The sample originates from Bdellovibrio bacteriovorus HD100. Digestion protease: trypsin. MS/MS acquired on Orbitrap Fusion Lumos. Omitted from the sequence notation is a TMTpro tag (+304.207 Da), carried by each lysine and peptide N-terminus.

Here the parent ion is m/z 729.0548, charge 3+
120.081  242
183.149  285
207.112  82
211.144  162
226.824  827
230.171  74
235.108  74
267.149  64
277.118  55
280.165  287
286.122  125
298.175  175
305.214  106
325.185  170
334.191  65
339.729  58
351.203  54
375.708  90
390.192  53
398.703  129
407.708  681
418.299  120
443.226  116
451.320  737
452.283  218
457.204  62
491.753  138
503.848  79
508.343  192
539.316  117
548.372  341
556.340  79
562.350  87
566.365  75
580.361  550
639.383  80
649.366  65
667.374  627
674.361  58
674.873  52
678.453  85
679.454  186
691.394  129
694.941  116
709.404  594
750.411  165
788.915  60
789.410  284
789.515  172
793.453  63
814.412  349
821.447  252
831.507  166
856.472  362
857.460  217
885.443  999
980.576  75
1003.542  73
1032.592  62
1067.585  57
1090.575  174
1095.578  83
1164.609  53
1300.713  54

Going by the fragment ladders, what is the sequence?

Neutral mass 2184.143 Da (precursor m/z 729.0548, 3+).

y-ion ladder, read starting at the C-terminus, from H2O plus a proton (19.018):
y1 451.320: +432.302 = K(+304.21)
y2 580.361: +129.041 = E
y3 709.404: +129.043 = E
y4 856.472: +147.068 = F
y5 1003.542: +147.070 = F
y6 1090.575: +87.033 = S
y8 1300.713: +210.138 = a gap consistent with L/I + P
How far from the last y ion to MH+? 884.44 = residues not identified by this step

b ladder, read from the N-terminal end, beginning with a proton (1.007):
b1 452.283: +451.276 = F with the terminal +304.21
b2 539.316: +87.033 = S
b3 667.374: +128.058 = Q
b4 814.412: +147.038 = M(+15.99)
b5 885.443: +71.031 = A
b7 1095.578: +210.135 = a gap consistent with L/I + P

Partial sequence: FSQM[Oxidation]A<gap 210.135>SFFEEK.

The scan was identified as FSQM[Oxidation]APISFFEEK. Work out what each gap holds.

PI weighs 210.137, for the gap of 210.135.
Peptide mass: 2184.142 Da (calculated).

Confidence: 99%
Fragment assignments: imm. F (120.08), internal PI-CO (183.15), internal SF-CO (207.11), internal PI (211.14), internal SF (235.11), internal FE (277.12), internal PIS-H2O (280.17), internal PIS (298.18), tag ion (305.21), y1 (451.32), b1 (452.28), b2 (539.32), y2-H2O (562.35), y2 (580.36), a3 (639.38), b3-H2O (649.37), b3 (667.37), y3-H2O (691.39), y3 (709.40), b4-CH4SO (750.41), b4 (814.41), b5-CH4SO (821.45), y4 (856.47), b5 (885.44), y5 (1003.54), a7 (1067.59), y6 (1090.58), b7 (1095.58), b8-H2O (1164.61), y8 (1300.71)